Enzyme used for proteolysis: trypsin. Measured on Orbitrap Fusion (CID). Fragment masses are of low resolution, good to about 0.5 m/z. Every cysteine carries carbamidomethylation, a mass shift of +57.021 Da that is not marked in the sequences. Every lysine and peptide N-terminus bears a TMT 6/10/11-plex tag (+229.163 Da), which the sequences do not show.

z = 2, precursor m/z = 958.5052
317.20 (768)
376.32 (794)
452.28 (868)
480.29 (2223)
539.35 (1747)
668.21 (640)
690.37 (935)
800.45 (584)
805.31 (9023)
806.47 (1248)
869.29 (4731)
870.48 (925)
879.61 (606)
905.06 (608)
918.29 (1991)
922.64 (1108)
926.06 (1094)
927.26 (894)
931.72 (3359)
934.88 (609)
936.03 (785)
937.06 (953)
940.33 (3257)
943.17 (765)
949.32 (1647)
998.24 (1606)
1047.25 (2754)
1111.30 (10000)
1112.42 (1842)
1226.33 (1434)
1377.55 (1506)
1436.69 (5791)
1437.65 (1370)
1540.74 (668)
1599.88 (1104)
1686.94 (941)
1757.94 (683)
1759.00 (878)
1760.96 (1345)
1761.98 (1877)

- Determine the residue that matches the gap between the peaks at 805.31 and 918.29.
  Peak-to-peak difference 112.98; matches leucine or isoleucine (L/I), residue mass 113.08.

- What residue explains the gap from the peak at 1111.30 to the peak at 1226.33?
  The peaks are 115.03 apart, matching aspartate (D) with residue mass 115.03.

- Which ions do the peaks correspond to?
  1111.30: y8
805.31: b5
1436.69: y11
869.29: y6
1047.25: b7
480.29: b2
918.29: b6
1112.42: y8+i
539.35: y2
949.32: prec-H2O²⁺
998.24: y7
1377.55: b11
1226.33: y9
1437.65: y11+i
806.47: b5+i
1599.88: y12
690.37: b4
870.48: y6+i
452.28: a2
376.32: y1
317.20: b1
1540.74: b12
668.21: y3
800.45: y12²⁺

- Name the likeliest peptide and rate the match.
  SYPLDLEGGSEYK, very high, 99%

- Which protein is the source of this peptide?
  tRNA (cytidine(32)/guanosine(34)-2'-O)-methyltransferase (FTSJ1, Q9UET6), residues 249 to 261.

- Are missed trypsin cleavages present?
  None were missed.